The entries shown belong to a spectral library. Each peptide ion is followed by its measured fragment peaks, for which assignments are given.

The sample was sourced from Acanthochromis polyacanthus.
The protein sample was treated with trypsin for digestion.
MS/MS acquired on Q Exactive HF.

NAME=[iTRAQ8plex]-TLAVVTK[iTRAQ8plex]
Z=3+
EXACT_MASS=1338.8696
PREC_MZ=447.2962
n|ProductMz|I(rel)|Annotation
1|428.852|999|
2|590.380|951|b3
3|451.316|672|y1
4|552.364|637|y2
5|201.183|629|
6|219.194|505|
7|519.342|456|b2
8|689.449|402|b4
9|163.098|329|
10|160.088|310|
11|406.258|264|b1
12|361.026|254|
13|147.108|233|
14|175.119|230|
15|305.210|201|tag ion
16|145.110|197|
17|143.100|195|
18|388.246|194|
19|153.109|194|
20|368.886|186|
21|136.076|172|
22|161.110|168|
23|205.190|165|
24|162.095|142|
25|141.104|142|
26|166.102|139|
27|651.433|135|y3
28|223.201|134|
29|576.364|119|
30|203.184|115|
31|410.842|112|
32|139.087|111|
33|273.064|109|
34|418.297|109|
35|376.246|104|
36|221.195|101|
37|149.116|100|
38|501.330|95|b2-H2O
39|165.117|91|
40|362.229|85|
41|562.387|83|a3
42|149.024|80|
43|171.150|80|
44|159.104|78|
45|372.210|78|
46|141.091|77|
47|359.030|77|
48|173.128|74|
49|257.092|69|
50|661.446|67|
51|420.239|66|
52|589.372|65|
53|163.112|63|
54|158.093|62|
55|350.876|61|
56|201.123|60|
57|551.360|57|
58|517.363|55|
59|129.102|54|
60|491.346|54|a2
61|167.055|53|
62|675.426|52|
63|157.097|51|
64|360.029|50|
How sure: secure, 99%